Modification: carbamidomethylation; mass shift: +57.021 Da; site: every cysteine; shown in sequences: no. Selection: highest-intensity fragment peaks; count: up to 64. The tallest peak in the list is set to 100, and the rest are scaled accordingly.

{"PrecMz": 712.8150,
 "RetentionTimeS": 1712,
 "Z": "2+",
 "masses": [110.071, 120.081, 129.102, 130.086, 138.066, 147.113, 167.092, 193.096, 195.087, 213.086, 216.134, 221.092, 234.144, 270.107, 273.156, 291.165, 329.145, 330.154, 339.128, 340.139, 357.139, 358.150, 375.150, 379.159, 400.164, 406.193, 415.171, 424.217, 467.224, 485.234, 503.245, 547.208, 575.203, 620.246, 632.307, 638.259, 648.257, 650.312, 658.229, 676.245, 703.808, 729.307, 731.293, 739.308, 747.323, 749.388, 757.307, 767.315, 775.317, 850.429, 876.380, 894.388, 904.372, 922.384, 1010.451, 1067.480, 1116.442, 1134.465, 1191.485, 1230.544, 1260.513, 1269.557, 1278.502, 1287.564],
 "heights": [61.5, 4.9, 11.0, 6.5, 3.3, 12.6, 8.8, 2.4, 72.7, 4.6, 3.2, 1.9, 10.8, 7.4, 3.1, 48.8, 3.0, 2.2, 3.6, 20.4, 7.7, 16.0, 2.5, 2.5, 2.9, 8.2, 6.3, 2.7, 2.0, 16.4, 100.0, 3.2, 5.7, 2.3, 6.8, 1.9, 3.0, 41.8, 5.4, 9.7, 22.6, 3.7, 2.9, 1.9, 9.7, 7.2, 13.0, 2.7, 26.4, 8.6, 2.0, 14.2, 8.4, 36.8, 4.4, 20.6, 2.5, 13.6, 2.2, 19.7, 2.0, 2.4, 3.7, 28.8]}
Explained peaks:
y5	503.25
b2	195.09
imm(H)	110.07
y3	291.17
y6	650.31
b8	922.38
y12	1287.56
b7	775.32
p-H2O++	703.81
y10	1067.48
b3-H2O	340.14
y11	1230.54
y5-H2O	485.23
b3	358.15
a8	894.39
b10	1134.47
b7-H2O	757.31
y1	147.11
y1-H2O	129.10
y2	234.14
a7	747.32
b6	676.25
a2	167.09
y8	850.43
b8-H2O	904.37
y4	406.19
int(PDGS)	357.14
int(PDG)	270.11
y7	749.39
y6-H2O	632.31
y1-NH3	130.09
b4	415.17
b5	575.20
imm(F)	120.08
int(PD)	213.09
y9	1010.45
a5	547.21
y2-H2O	216.13
y3-H2O	273.16
a6	648.26
b7-H2O++	379.16
int(GY-CO)	193.10
y12-H2O	1269.56
b11	1191.49
a3	330.15
b12-H2O	1260.51
int(GY)	221.09
Proposed peptide: HGYGCTVFPDGSK
How sure: 99%
Mods: only the fixed ones | Chemical formula: C62H89N17O20S | Explained intensity: 94% | Observed mass: 1423.615 Da | Stretches of unproven order: none

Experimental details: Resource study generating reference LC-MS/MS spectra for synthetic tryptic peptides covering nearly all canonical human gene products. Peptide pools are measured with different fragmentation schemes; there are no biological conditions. Fragmentation = HCD. Origin: chemical peptide synthesis.